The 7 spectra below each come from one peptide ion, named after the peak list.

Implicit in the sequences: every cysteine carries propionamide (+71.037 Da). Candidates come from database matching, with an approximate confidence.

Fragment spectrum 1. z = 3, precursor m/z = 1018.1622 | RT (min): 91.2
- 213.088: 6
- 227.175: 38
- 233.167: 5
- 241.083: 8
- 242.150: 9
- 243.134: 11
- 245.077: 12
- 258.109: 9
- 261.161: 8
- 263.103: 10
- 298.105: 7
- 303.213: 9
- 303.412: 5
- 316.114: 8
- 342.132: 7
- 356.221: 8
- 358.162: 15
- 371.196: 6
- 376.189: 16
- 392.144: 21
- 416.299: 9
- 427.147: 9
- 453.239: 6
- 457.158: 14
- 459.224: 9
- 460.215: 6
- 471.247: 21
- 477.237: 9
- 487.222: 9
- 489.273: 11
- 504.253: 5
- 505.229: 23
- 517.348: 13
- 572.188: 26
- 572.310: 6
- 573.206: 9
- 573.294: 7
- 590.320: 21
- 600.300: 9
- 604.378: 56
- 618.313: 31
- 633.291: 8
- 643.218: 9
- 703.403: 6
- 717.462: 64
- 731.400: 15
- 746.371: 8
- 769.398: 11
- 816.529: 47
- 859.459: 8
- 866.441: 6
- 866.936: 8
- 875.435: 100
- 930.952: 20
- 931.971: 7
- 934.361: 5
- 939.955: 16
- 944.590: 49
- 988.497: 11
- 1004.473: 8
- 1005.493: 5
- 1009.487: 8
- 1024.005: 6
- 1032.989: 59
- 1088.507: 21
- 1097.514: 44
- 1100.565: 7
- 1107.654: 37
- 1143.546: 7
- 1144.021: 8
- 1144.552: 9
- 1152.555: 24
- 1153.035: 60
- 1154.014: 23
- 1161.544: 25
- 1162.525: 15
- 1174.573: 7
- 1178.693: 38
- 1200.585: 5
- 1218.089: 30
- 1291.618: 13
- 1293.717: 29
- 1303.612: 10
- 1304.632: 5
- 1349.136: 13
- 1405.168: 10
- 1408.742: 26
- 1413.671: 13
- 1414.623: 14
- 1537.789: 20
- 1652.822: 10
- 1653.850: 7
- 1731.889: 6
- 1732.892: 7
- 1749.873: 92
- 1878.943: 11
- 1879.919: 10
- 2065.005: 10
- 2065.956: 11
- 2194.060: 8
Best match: LLEDFLQEGEEPDEDDAYQVLSTLKR
Assignment confidence: secure, 99%
Bonds covered: 23 of 25
Protein match: Cohesin subunit SA-2 (STAG2, Q8N3U4)
Protein's organism: Homo sapiens
Precursor neutral mass: 3051.465 Da
Ions assigned:
303.213,y2
416.299,y3
517.348,y4
604.378,y5
717.462,y6
816.529,y7
944.590,y8
1107.654,y9
1178.693,y10
1293.717,y11
1408.742,y12
1537.789,y13
769.398,y13++
1652.822,y14
1749.873,y15
875.435,y15++
1878.943,y16
939.955,y16++
1004.473,y17++
2065.005,y18
1032.989,y18++
1097.514,y19++
1161.544,y20++
1218.089,y21++
1291.618,y22++
1349.136,y23++
1413.671,y24++
227.175,b2
356.221,b3
471.247,b4
618.313,b5
731.400,b6
859.459,b7
988.497,b8
1174.573,b10
1303.612,b11
866.441,y15-H2O++
866.936,y15-NH3++
930.952,y16-H2O++
1088.507,y19-H2O++
1152.555,y20-H2O++
1153.035,y20-NH3++
453.239,b4-H2O
600.300,b5-H2O
590.320,a5
703.403,a6
213.088,PD internal
233.167,FL-CO internal
242.150,LQ internal
243.134,LE internal
245.077,ED internal
258.109,QE internal
261.161,FL internal
263.103,DF internal
298.105,EGE-H2O internal
316.114,EGE internal
342.132,EPD internal
358.162,LED internal
371.196,LQE internal
376.189,DFL internal
392.144,EDF internal
457.158,PDED internal
505.229,LEDF internal
572.188,PDEDD internal
643.218,PDEDDA internal

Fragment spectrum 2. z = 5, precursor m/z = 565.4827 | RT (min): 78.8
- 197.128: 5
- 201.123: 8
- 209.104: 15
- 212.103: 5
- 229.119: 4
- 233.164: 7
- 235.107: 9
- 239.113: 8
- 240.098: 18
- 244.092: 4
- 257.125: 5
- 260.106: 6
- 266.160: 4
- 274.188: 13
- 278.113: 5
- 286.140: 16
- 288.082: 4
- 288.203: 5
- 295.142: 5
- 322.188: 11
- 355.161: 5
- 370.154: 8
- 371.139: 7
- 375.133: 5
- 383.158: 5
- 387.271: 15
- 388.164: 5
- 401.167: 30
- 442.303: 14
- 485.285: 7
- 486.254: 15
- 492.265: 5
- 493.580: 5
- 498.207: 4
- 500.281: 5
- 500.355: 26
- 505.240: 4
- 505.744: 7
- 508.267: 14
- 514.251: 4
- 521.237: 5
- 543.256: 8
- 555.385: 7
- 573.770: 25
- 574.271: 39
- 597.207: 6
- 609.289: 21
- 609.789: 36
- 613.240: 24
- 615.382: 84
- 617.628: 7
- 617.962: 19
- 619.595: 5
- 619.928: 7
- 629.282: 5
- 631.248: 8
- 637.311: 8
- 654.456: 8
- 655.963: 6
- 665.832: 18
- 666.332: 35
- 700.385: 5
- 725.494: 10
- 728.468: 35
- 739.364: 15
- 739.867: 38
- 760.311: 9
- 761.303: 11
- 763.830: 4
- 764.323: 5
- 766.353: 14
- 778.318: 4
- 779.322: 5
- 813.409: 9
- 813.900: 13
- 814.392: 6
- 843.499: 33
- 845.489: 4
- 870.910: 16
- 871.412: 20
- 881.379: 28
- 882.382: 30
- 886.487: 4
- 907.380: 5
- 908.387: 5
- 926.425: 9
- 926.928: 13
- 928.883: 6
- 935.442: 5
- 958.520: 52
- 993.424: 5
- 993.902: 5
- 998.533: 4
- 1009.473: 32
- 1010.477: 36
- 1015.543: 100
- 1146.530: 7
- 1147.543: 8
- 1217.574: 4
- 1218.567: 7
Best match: TNHEDSDKDHSFLTNDELAVLPVVK
Assignment confidence: probable, 90%
Bonds covered: 6 of 24
Protein match: Tyrosine-protein phosphatase non-receptor type 13 (PTPN13, Q12923)
Protein's organism: Homo sapiens
Precursor neutral mass: 2822.377 Da
Ions assigned:
442.303,y4
555.385,y5
654.456,y6
725.494,y7
763.830,b13++
928.883,b16++
619.595,b16+++
619.928,b16+++ 13C

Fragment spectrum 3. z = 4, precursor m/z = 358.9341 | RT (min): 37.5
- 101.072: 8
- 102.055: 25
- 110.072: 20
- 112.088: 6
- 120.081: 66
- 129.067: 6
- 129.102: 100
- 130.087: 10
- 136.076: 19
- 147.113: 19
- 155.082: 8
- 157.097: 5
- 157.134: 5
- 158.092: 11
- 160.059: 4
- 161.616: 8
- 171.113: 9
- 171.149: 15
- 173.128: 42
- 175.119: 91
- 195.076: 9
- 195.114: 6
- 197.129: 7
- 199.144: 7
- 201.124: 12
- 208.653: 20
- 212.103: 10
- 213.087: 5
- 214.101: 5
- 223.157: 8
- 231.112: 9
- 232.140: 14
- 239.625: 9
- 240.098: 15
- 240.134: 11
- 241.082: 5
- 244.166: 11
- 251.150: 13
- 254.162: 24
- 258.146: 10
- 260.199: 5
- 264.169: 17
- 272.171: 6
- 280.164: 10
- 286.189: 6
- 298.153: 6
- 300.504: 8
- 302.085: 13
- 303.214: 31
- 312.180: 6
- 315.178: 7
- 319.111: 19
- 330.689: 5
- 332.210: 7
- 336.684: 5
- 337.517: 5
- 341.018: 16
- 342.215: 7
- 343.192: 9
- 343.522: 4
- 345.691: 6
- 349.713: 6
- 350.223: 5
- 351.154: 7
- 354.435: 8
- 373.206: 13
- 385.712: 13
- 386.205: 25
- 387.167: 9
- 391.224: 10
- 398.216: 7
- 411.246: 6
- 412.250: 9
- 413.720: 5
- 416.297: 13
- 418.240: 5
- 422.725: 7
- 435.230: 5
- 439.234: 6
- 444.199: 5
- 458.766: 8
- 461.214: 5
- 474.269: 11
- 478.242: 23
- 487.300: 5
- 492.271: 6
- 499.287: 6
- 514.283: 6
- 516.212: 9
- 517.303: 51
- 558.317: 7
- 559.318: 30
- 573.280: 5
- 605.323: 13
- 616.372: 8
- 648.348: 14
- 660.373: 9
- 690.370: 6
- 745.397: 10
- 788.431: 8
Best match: [Gln->pyro-Glu]-QEFEKQDELKR
Assignment confidence: secure, 99%
Bonds covered: 7 of 10
Precursor neutral mass: 1431.707 Da
Ions assigned:
175.119,y1
303.214,y2
416.297,y3
208.653,y3++
660.373,y5
330.689,y5++
788.431,y6
458.766,y7++
398.216,y9+++
241.082,b2
158.092,y1-NH3
286.189,y2-NH3
264.169,y4-H2O++
385.712,y6-H2O++
386.205,y6-NH3++
514.283,y8-H2O++
213.087,a2
354.435,p-H2O++++
478.242,p+++
101.072,immonium Q
102.055,immonium E
112.088,immonium R-NH3
120.081,immonium F

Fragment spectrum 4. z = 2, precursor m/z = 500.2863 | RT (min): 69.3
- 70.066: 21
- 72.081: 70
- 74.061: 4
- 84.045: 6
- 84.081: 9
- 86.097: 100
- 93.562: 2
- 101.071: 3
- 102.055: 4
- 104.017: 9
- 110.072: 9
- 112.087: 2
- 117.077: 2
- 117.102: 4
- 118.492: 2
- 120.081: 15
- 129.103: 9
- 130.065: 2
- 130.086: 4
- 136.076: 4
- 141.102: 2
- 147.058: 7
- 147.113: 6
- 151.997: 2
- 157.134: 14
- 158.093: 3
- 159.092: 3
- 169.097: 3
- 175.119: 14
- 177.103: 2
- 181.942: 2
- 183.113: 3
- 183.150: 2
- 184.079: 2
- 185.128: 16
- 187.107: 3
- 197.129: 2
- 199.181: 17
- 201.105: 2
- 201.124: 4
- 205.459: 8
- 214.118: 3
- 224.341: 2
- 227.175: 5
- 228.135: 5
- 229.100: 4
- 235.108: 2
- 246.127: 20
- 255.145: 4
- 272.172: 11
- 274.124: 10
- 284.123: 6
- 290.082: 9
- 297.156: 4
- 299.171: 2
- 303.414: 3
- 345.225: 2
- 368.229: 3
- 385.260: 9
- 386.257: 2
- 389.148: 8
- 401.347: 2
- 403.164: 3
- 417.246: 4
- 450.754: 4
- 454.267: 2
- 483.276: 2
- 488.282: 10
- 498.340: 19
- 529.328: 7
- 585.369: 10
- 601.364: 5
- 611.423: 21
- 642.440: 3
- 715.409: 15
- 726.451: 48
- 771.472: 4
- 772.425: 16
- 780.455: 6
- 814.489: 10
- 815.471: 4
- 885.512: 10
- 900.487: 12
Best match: VCDIILPR
Assignment confidence: secure, 99%
Bonds covered: 7 of 7
Protein match: Pre-mRNA-splicing factor 38A (PRPF38A, Q8NAV1)
Protein's organism: Homo sapiens
Precursor neutral mass: 998.558 Da
Ions assigned:
175.119,y1
272.172,y2
385.260,y3
498.340,y4
611.423,y5
726.451,y6
900.487,y7
450.754,y7++
274.124,b2
389.148,b3
158.093,y1-NH3
255.145,y2-NH3
368.229,y3-NH3
246.127,a2
199.181,II-CO internal
227.175,II internal
290.082,CD internal
403.164,CDI internal
70.066,immonium P
72.081,immonium V
86.097,immonium L/I
112.087,immonium R-NH3

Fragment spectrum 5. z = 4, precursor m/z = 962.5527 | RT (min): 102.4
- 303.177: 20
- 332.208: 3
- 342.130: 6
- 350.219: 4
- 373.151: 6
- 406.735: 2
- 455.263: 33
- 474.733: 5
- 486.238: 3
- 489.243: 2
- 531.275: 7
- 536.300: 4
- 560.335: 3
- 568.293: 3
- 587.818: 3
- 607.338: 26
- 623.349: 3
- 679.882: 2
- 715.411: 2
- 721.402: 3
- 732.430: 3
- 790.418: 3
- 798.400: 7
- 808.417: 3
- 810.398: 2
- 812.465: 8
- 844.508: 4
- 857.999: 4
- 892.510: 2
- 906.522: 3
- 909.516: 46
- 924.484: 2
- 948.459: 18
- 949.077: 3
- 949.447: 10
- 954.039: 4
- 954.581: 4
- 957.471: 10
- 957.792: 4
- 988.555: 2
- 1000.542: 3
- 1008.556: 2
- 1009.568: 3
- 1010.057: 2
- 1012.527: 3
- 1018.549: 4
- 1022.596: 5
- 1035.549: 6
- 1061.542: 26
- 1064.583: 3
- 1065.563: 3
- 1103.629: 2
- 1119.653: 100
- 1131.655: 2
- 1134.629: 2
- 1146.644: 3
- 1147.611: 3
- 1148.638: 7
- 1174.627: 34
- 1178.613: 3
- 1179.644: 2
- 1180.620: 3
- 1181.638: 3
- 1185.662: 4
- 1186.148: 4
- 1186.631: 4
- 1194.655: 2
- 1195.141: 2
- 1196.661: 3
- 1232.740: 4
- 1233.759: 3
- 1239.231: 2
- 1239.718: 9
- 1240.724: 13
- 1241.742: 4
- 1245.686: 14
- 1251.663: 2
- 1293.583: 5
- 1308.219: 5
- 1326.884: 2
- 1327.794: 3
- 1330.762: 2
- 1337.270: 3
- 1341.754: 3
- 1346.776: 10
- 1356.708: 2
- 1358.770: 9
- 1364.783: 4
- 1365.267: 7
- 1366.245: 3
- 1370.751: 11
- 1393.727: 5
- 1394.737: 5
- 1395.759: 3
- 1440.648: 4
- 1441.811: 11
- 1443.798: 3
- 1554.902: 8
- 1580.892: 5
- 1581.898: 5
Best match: HIVWAPEDLLPVPLPKPDPVSSINLPLPPLIADQR
Assignment confidence: secure, 99%
Bonds covered: 19 of 34
Protein match: Zinc finger CCCH domain-containing protein 6 (ZC3H6, P61129)
Protein's organism: Homo sapiens
Precursor neutral mass: 3846.182 Da
Ions assigned:
303.177,y2
489.243,y4
715.411,y6
812.465,y7
406.735,y7++
909.516,y8
455.263,y8++
1022.596,y9
1119.653,y10
560.335,y10++
1232.740,y11
1346.776,y12
1337.270,y25++
350.219,b3
536.300,b4
607.338,b5
948.459,b8
474.733,b8++
1061.542,b9
531.275,b9++
1174.627,b10
587.818,b10++
1370.751,b12
1580.892,b14
1009.568,b18++
1194.655,b22++
1308.219,b24++
857.999,y16-H2O++
906.522,y17-H2O++
332.208,b3-H2O
1185.662,b22-H2O++
1186.148,b22-NH3++
342.130,PED internal
1581.898,b14 13C

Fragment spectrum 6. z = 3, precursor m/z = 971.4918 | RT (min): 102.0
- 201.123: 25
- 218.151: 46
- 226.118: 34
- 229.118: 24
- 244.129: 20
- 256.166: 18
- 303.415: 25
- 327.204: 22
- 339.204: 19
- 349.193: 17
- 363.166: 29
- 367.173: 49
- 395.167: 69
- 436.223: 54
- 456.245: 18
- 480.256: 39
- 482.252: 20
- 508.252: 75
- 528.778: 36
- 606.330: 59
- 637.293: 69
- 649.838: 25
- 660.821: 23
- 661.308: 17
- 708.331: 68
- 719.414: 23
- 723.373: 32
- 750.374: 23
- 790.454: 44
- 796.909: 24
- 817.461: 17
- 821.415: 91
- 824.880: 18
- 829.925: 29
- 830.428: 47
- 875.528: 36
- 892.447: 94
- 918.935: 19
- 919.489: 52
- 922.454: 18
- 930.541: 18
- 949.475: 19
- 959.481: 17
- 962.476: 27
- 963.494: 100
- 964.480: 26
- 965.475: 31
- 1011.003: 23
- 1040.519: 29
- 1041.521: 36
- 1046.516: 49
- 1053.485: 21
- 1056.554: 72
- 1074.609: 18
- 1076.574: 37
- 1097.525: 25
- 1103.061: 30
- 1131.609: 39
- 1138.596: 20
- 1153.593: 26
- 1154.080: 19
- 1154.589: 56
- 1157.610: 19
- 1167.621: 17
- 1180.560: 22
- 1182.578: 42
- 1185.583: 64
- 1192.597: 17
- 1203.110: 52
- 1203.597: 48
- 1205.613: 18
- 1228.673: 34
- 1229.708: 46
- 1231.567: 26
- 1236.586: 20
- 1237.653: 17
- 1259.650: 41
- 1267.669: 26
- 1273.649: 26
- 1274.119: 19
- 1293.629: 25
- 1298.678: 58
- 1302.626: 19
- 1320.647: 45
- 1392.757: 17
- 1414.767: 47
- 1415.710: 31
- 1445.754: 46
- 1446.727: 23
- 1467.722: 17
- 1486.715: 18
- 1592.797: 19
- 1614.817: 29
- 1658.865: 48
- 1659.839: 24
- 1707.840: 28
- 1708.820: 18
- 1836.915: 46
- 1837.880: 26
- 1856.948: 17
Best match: AADHLEALAAIEDFFLEHEALGISMAK
Assignment confidence: secure, 99%
Bonds covered: 22 of 26
Protein match: Translation initiation factor eIF2B subunit epsilon (EIF2B5, Q13144)
Protein's organism: Homo sapiens
Precursor neutral mass: 2911.454 Da
Ions assigned:
218.151,y2
349.193,y3
436.223,y4
606.330,y6
719.414,y7
790.454,y8
919.489,y9
1056.554,y10
528.778,y10++
1185.583,y11
1298.678,y12
649.838,y12++
1445.754,y13
723.373,y13++
1592.797,y14
796.909,y14++
1707.840,y15
1836.915,y16
918.935,y16++
1011.003,y18++
1046.516,y19++
1103.061,y20++
1138.596,y21++
1203.110,y22++
1259.650,y23++
395.167,b4
508.252,b5
637.293,b6
708.331,b7
821.415,b8
892.447,b9
963.494,b10
482.252,b10++
1076.574,b11
1205.613,b12
1320.647,b13
660.821,b13++
1467.722,b14
1097.525,b20++
1154.080,b21++
1182.578,b22++
201.123,y2-NH3
1302.626,b13-H2O
1273.649,b24-H2O++
367.173,a4
480.256,a5
965.475,p-H2O+++
256.166,ALA internal
327.204,ALAA internal

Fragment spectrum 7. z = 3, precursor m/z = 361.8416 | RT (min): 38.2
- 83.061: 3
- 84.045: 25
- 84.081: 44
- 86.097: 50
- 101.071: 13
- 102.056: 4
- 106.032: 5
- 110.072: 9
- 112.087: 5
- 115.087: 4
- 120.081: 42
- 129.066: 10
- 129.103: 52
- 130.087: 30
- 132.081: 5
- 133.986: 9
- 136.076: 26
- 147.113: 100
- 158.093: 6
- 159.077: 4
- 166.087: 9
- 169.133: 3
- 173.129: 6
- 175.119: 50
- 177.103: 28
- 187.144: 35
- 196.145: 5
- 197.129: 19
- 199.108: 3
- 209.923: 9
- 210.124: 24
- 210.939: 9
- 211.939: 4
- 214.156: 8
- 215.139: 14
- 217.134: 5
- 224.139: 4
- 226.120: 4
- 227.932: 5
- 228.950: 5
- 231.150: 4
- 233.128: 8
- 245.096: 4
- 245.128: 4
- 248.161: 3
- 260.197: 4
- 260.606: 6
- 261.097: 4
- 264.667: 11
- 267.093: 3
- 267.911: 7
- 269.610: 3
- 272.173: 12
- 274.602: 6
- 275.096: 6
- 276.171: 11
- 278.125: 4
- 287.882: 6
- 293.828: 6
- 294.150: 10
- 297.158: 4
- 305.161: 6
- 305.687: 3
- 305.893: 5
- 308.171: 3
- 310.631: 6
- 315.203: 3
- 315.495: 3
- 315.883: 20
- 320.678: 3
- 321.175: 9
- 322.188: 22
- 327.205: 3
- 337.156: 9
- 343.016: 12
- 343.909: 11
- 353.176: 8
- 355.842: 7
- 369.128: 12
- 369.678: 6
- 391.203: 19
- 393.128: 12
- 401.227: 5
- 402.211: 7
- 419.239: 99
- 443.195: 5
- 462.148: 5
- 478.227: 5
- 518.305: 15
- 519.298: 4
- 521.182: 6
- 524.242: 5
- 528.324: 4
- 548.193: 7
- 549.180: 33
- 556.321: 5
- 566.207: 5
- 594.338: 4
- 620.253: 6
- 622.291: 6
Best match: QQFSCPFR
Assignment confidence: probable, 85%
Next best: other, outside chance, 15%
Bonds covered: 4 of 7
Protein match: Disintegrin and metalloproteinase domain-containing protein 19 (ADAM19, Q9H013)
Protein's organism: Homo sapiens
Precursor neutral mass: 1082.503 Da
Ions assigned:
175.119,y1
322.188,y2
419.239,y3
210.124,y3++
478.227,y7++
158.093,y1-NH3
305.161,y2-NH3
401.227,y3-H2O
402.211,y3-NH3
101.071,a1
84.045,immonium Q-NH3
112.087,immonium R-NH3
120.081,immonium F

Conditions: In terms of species, the sample is from Homo sapiens. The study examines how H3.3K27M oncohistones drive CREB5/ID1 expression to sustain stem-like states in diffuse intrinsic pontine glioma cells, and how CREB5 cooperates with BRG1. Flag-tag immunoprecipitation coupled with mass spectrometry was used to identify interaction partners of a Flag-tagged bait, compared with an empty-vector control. Sample conditions: material: anti-Flag immunoprecipitate from whole-cell lysate; extract: Flag affinity pull-down, SDS-PAGE gel bands. Cleaved with trypsin. MS/MS on Q Exactive HF, fragmentation by HCD.